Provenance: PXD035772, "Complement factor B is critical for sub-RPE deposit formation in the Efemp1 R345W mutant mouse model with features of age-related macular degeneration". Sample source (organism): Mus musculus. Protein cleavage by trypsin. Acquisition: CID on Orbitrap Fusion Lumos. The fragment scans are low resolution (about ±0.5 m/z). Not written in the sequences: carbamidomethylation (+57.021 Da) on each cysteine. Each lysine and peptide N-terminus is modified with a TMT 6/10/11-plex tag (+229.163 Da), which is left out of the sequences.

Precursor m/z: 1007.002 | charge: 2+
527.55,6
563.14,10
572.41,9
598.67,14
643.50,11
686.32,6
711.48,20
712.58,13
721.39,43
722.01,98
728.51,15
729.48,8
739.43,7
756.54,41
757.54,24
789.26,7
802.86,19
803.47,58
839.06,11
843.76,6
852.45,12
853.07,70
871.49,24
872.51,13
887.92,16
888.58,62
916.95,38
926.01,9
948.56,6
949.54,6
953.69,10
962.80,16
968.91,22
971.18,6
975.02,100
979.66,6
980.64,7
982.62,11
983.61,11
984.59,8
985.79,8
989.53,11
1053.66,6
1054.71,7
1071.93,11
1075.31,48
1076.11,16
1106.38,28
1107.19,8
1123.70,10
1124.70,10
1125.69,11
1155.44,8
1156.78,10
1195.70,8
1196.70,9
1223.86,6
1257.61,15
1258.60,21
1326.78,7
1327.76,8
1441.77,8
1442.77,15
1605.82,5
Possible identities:
* RGEAIPEAAAMDYVAGY, 98%
Calculated monoisotopic mass: 2011.9876 Da
Cleavages seen: 10 of 16
From protein: Oxaloacetate tautomerase FAHD1, mitochondrial (Fahd1, Q8R0F8)
Residues: 78-94
Measured neutral mass: 2011.989 Da
Peptide ends: one end was not made by the enzyme
Order not fixed by the main ion series: R1-A4, P6-E7, Y13-V14, A15-G16
Fragment ions: 1257.61 (y12), 643.50 (b4), 756.54 (b5), 982.62 (b7), 1053.66 (b8), 527.55 (b8++), 1124.70 (b9), 563.14 (b9++), 1195.70 (b10), 598.67 (b10++), 1326.78 (b11), 721.39 (b12++), 852.45 (b14++), 916.95 (b16++), 871.49 (y8-H2O), 739.43 (b5-NH3), 728.51 (a5), 572.41 (b3 or y5), 1441.77 (y14 or b12), 757.54 (b5 iso1), 872.51 (y8-H2O iso1)